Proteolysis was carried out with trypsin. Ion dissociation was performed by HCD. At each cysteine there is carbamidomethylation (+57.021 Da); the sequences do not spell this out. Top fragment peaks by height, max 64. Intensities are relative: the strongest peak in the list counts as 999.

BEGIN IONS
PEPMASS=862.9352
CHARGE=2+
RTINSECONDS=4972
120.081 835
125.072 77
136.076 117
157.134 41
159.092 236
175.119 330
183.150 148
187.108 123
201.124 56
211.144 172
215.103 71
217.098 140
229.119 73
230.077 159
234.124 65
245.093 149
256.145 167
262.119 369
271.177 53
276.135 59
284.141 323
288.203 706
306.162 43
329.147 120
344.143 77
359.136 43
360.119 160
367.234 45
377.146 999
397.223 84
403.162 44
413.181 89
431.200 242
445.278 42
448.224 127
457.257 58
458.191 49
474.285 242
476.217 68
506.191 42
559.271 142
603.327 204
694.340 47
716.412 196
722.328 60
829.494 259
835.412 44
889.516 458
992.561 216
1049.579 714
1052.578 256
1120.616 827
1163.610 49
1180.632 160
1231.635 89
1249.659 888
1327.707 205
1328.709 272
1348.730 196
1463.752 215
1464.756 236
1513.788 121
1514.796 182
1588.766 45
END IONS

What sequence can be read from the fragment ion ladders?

The precursor at m/z 862.9352, charge 2+, has a neutral mass of 1723.856 Da.

y ladder from the C-terminus, baseline water + proton = 19.018:
y1 175.119: +156.101 = R
y2 288.203: +113.084 = L/I
y3 474.285: +186.082 = W
y4 603.327: +129.042 = E
y5 716.412: +113.085 = L/I
y6 829.494: +113.082 = L/I
y7 992.561: +163.067 = Y
y8 1049.579: +57.018 = G
y9 1120.616: +71.037 = A
y10 1249.659: +129.043 = E
y11 1348.730: +99.071 = V
y12 1463.752: +115.022 = D
Gap between the last y ion and the whole peptide (MH+): 261.11 = possibly F + N (order not shown)

In the b series, reading runs from the N-terminus and begins at a proton (1.007):
b2 262.119: +261.112 = possibly F + N (order not shown)
b3 377.146: +115.027 = D
b4 476.217: +99.071 = V

So far the sequence reads [gap 261.112]DVEAGYLLEWLR, with masses in place of the unread parts. L is written for L/I.

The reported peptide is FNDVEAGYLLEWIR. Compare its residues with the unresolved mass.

Gap 261.112 -> FN (261.111)
Total: 1723.857 Da calculated, 1723.856 Da from the precursor.

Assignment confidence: confident
Peaks accounted for: 175.12 y1, 288.20 y2, 474.29 y3, 603.33 y4, 716.41 y5, 829.49 y6, 992.56 y7, 1049.58 y8, 1120.62 y9, 1249.66 y10, 1348.73 y11, 1463.75 y12, 262.12 b2, 377.15 b3, 476.22 b4, 271.18 y2-NH3, 457.26 y3-NH3, 245.09 b2-NH3, 359.14 b3-H2O, 360.12 b3-NH3, 234.12 a2, 187.11 internal-DV-CO, 201.12 internal-VE-CO, 215.10 internal-DV, 229.12 internal-VE, 230.08 internal-ND, 329.15 internal-NDV, 344.14 internal-DVE, 458.19 internal-NDVE, 120.08 imm. F, 136.08 imm. Y, 159.09 imm. W, 1464.76 y12 M+1
Likely interfering peptide: IPWFQYPIIYDIR (2+, m/z 862.47): 211.14 b2, 397.22 b3, 835.41 b6, 889.52 y7, 1052.58 y8, 1180.63 y9, 1327.71 y10, 1513.79 y11